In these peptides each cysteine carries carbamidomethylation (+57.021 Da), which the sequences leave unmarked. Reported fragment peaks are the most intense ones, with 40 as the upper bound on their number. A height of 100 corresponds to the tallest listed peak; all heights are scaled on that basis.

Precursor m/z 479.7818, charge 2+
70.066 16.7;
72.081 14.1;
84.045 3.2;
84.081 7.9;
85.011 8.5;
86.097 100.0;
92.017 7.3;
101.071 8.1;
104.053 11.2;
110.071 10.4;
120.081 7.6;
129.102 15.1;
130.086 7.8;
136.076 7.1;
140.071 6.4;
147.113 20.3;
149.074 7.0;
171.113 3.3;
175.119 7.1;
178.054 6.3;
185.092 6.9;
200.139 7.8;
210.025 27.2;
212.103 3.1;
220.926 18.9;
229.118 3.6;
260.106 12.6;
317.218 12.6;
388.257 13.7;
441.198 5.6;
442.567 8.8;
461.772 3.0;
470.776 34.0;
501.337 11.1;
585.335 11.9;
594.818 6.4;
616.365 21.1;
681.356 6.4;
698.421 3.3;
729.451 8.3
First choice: QTLDLAGLK [99%]
Calculated mass: 957.5495 Da; Precursor mass error: -0.5 ppm; Share of listed intensity explained: 57%; Backbone bonds with an ion: 6 of 8; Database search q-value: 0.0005; Protein match: C4-dicarboxylate transport transcriptional regulatory protein DctD (dctD, Q9HU19); Organism: Pseudomonas aeruginosa; Order not fixed by the main ion series: Q1-T2, G7-L8
Peaks accounted for: [(84.045, "imm Q-NH3"), (84.081, "imm K-NH3"), (86.097, "imm L/I"), (101.071, "a1"), (129.102, "y1-H2O"), (130.086, "y1-NH3"), (147.113, "y1"), (171.113, "internal GL"), (212.103, "b2-H2O"), (229.118, "internal LD"), (317.218, "y3"), (388.257, "y4"), (441.198, "b4-NH3"), (470.776, "parent-H2O²⁺"), (501.337, "y5"), (616.365, "y6"), (681.356, "b7-H2O"), (729.451, "y7")]

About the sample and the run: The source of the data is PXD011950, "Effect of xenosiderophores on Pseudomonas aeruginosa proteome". Biological source: Pseudomonas aeruginosa PAO1. Sample details: strain: PAO1; material: cell lysate; medium: iron-starvation medium. The sample was digested using trypsin. MS/MS acquired on Q Exactive.